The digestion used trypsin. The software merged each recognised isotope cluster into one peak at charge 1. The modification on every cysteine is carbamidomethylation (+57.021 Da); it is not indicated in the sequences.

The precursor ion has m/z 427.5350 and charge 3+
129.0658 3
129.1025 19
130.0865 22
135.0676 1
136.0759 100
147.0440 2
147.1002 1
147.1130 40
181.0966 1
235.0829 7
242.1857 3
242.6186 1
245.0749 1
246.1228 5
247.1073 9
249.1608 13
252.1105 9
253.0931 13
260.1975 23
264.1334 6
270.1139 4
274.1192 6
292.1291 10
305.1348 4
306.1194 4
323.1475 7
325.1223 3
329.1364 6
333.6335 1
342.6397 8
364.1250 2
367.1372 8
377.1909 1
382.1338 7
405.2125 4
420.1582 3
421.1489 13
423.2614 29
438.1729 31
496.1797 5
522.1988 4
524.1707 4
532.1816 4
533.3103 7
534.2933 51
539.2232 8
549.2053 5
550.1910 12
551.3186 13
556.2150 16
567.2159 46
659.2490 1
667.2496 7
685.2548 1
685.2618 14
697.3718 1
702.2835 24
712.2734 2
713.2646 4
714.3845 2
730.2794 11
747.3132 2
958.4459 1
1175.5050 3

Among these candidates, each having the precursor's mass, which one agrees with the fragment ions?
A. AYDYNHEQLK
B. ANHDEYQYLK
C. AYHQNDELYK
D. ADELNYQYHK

Choice B (ANHDEYQYLK).

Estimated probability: 99%
Ion assignments: 136.0759 [Y immonium] | 534.2933 [y4-NH3] | 567.2159 [b5] | 147.1130 [y1] | 438.1729 [b4] | 423.2614 [y3] | 702.2835 [a6] | 260.1975 [y2] | 130.0865 [y1-NH3] | 129.1025 [y1-H2O] | 551.3186 [y4] | 421.1489 [b4-NH3] | 253.0931 [HD internal] | 550.1910 [b5-NH3] | 730.2794 [b6] | 292.1291 [YQ internal] | 252.1105 [NH internal] | 367.1372 [NHD internal] | 539.2232 [a5] | 323.1475 [b3] | 533.3103 [y4-H2O] | 382.1338 [HDE internal] | 264.1334 [YQ-CO internal] | 496.1797 [NHDE internal] | 549.2053 [b5-H2O] | 405.2125 [QYL internal] | 305.1348 [b3-H2O] | 306.1194 [b3-NH3] | 420.1582 [b4-H2O] | 242.1857 [y2-H2O] | 714.3845 [y5] | 712.2734 [b6-H2O] | 364.1250 [HDE-H2O internal] | 958.4459 [y7] | 245.0749 [DE internal]